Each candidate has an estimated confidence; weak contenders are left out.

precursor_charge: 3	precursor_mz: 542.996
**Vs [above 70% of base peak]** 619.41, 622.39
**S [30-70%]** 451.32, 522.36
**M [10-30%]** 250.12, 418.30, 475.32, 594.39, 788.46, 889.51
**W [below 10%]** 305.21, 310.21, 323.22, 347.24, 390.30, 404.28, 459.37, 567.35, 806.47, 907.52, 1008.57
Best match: [TMTpro]-IGFPSTTPAK[TMTpro]
How sure: 99%
Calculated mass: 1625.9638 Da; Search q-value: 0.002; Source protein: CAP-Gly domain-containing linker protein 1 (CLIP1, P30622); Protein positions: 281-290; Protein's organism: Homo sapiens; Precursor neutral mass: 1625.966 Da; Order taken from the database: P4-S5
Peak identities: y(1) 451.32, y(2) 522.36, y(3) 619.41, y(3)++ 310.21, b(1) 418.30, b(2) 475.32, b(3) 622.39, b(5) 806.47, b(6) 907.52, b(7) 1008.57, b(5)-H2O 788.46, b(6)-H2O 889.51, a(1) 390.30, a(3) 594.39, whole tag 305.21

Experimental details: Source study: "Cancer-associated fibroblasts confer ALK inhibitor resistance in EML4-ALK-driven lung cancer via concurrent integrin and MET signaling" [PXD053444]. The sample is from Homo sapiens. Recorded for this sample: run type: fraction series; extract: whole proteome (no phospho-enrichment); tmt channels: vehicle (DMSO) or ALK inhibitor (AL1), monoculture or coculture with fibroblasts, 4 replicates each; fraction: 24. Proteins were subjected to digestion with trypsin. Acquisition was done on Q Exactive.